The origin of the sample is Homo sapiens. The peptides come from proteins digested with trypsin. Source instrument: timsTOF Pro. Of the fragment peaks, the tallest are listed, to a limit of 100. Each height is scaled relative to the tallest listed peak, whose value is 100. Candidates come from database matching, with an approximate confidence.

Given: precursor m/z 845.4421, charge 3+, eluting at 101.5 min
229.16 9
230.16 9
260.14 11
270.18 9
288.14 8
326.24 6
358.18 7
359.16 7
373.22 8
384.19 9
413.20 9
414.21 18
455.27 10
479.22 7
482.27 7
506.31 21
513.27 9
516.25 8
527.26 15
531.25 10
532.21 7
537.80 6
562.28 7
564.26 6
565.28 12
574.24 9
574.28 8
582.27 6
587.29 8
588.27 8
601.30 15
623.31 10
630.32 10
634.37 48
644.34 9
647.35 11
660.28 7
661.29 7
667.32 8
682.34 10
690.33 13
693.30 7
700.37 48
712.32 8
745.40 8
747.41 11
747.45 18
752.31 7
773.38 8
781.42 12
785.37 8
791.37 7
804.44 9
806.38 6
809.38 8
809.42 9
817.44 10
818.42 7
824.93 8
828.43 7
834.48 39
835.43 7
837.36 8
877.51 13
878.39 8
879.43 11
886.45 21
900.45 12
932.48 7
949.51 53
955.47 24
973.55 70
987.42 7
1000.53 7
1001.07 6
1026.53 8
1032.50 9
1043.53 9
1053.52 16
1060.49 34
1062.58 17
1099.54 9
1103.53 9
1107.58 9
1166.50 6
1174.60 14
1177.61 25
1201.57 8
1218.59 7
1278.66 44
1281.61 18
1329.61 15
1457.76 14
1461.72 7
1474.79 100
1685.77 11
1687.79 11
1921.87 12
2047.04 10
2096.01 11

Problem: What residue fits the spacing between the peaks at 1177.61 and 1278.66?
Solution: A gap of 101.05 fits threonine (T), residue mass 101.05.

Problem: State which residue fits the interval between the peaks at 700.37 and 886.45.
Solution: A gap of 186.08 fits tryptophan (W), residue mass 186.08.

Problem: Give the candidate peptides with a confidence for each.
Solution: C(+71.04)LIAEVWC(+71.04)PVTDLDSIQFALR (confidence 99%)

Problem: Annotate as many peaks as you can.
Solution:
y13 1474.79
y8 949.51
y5 634.37
b6 700.37
y11 1278.66
y7 834.48
b8 1060.49
y10 1177.61
y4 506.31
b7 886.45
y6 747.45
y9 1062.58
b5 601.30
y13-NH3 1457.76
a2 260.14
y7-NH3 817.44
int(PVTD) 413.20
a8 1032.50
b2 288.14
a3 373.22
y14 2+ 824.93
y8-NH3 932.48

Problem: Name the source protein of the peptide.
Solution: V-type proton ATPase 116 kDa subunit a 1 (ATP6V0A1, Q93050), residues 318 to 338.